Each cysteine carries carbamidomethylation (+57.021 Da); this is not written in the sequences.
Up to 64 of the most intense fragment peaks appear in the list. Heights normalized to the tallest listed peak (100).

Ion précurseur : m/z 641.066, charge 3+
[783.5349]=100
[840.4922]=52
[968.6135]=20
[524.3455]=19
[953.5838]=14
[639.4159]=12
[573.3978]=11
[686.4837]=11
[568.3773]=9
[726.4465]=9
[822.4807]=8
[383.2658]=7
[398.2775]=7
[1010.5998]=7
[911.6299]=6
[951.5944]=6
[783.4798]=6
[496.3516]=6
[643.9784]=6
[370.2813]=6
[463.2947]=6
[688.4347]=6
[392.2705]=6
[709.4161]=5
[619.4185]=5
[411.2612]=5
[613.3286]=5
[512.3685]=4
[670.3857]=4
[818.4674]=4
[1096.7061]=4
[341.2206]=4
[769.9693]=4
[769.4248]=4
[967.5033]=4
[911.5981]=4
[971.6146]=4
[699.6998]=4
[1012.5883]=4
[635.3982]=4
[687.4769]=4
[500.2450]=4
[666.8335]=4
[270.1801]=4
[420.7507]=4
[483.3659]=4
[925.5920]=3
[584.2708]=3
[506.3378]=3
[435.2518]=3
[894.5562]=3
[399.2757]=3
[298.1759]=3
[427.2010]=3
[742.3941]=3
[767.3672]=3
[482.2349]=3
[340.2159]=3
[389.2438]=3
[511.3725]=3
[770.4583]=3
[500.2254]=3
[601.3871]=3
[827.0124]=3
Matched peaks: y5 573.3978, y6 686.4837, y7 783.5349, y7^2+ 392.2705, y8 911.5981, y9 968.6135, b4 398.2775, b6 568.3773, b7 639.4159, b8 726.4465, b9 783.4798, b10 840.4922, b10^2+ 420.7507, b11 953.5838, b12 1010.5998, y7-18^2+ 383.2658, y8-17 894.5562, y9-17 951.5944, b8-17 709.4161, b10-18 822.4807, a4 370.2813, precursor-17^3+ 635.3982, internal VAV 270.1801, internal PLS 298.1759, internal AVLG 341.2206, internal PLSL 411.2612, internal PLSLL 524.3455
Proposed peptide: KVAVLGASGGIGQPLSLLLK
Confidence: confident
Molecular formula: C88H157N23O24; Calculated monoisotopic mass: 1920.1772 Da; Share of listed intensity explained: 70%; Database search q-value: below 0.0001

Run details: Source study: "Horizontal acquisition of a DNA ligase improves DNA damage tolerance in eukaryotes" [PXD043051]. The sample was obtained from Adineta vaga. Conditions of this sample: material: whole animal soluble protein extract. The peptides result from digestion with trypsin. Instrument for these spectra: timsTOF Pro.